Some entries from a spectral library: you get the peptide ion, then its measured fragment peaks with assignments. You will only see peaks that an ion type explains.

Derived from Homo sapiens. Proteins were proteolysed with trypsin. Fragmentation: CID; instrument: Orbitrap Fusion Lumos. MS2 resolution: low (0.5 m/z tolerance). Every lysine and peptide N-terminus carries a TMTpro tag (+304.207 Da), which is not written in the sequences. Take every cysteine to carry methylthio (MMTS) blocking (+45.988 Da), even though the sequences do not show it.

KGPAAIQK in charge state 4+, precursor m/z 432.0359
290.26 72 y2 2+
346.67 15 y3 2+
427.65 4 precursor-H2O 4+
451.29 42 y1
452.31 8 y1 iso1
481.88 10 b4 2+
517.30 100 b5 2+
562.38 7 y2-NH3
573.79 63 b6 2+
579.34 50 y2
580.30 11 y2 iso1
ID confidence: 0.95